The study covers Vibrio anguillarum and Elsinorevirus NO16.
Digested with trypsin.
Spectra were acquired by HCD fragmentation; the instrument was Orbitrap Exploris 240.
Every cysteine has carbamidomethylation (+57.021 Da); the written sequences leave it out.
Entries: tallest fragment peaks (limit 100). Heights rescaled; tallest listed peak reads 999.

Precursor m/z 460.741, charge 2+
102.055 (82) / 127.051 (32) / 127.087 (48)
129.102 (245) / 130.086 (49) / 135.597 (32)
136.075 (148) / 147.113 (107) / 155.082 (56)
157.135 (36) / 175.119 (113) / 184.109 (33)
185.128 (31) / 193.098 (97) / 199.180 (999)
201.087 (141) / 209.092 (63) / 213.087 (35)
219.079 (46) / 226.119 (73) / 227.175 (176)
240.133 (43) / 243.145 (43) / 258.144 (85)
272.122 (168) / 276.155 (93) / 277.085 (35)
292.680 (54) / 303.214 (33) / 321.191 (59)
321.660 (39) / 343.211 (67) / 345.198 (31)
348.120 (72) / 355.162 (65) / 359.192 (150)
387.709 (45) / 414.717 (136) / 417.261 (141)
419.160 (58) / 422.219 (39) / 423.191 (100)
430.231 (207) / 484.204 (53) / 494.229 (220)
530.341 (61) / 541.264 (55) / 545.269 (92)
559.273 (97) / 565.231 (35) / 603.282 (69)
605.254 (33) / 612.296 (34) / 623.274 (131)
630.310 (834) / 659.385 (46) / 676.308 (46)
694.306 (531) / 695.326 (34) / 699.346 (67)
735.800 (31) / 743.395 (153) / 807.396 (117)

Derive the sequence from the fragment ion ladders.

Neutral mass 919.467 Da (precursor m/z 460.741, 2+).

In the y series, reading runs from the C-terminus and begins at water plus a proton (19.018):
y1 147.113: +128.095 = K
y2 276.155: +129.042 = E
y3 423.191: +147.036 = M(+15.99)
y4 494.229: +71.038 = A
y5 623.274: +129.045 = E
y6 694.306: +71.032 = A
y7 807.396: +113.090 = L/I
Beyond the last y ion, up to the whole peptide (MH+): 113.08 = L/I

The sequence assigned to this spectrum is IIAEAM(+15.99)EK, and its computed mass is 919.468 Da. The masses do not tell L from I, so that choice is not read from the ladders.

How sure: very high
What each peak is: [(102.055, "imm(E)"), (129.102, "y(1)-H2O"), (130.086, "y(1)-NH3"), (147.113, "y(1)"), (199.180, "a(2)"), (227.175, "b(2)"), (258.144, "y(2)-H2O"), (272.122, "int. AEA"), (276.155, "y(2)"), (348.120, "int. EAM(+15.99)"), (359.192, "y(3)-CH4SO"), (419.160, "int. AEAM(+15.99)"), (423.191, "y(3)"), (430.231, "y(4)-CH4SO"), (494.229, "y(4)"), (559.273, "y(5)-CH4SO"), (605.254, "y(5)-H2O"), (623.274, "y(5)"), (630.310, "y(6)-CH4SO"), (676.308, "y(6)-H2O"), (694.306, "y(6)"), (743.395, "y(7)-CH4SO"), (807.396, "y(7)")]